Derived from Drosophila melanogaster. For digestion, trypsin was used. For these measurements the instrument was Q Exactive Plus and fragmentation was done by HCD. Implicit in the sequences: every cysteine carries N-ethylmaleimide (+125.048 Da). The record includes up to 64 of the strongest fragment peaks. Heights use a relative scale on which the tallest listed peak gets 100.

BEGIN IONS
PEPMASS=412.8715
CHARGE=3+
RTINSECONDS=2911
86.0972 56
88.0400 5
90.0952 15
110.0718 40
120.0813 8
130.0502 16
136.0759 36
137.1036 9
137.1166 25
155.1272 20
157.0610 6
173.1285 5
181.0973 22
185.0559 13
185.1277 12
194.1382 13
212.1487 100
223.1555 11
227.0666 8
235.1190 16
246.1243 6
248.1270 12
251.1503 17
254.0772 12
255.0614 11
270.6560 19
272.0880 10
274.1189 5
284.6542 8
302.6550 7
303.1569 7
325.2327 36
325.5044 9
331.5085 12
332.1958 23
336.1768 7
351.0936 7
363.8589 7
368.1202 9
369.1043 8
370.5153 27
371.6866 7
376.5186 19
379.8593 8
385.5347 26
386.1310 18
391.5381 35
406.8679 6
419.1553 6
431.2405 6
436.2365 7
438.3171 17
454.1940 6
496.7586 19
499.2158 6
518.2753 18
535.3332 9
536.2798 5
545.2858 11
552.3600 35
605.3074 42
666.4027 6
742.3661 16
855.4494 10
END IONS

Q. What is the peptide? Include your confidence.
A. M[Oxidation]PHLHSWFR[Label:13C(6)15N(4)] - 0.99

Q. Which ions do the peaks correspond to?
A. 86.0972 (imm. L/I); 605.3074 (y4); 110.0718 (imm. H); 391.5381 (parent-CH4SO³⁺); 332.1958 (y2); 181.0973 (b2-CH4SO); 496.7586 (y7²⁺); 518.2753 (y3); 742.3661 (y5); 331.5085 (y7³⁺); 185.1277 (y1); 545.2858 (y8²⁺); 855.4494 (y6); 120.0813 (imm. F); 303.1569 (y4²⁺); 371.6866 (y5²⁺); 363.8589 (y8³⁺); 431.2405 (b4-CH4SO); 406.8679 (parent-H2O³⁺); 536.2798 (y8-H2O²⁺)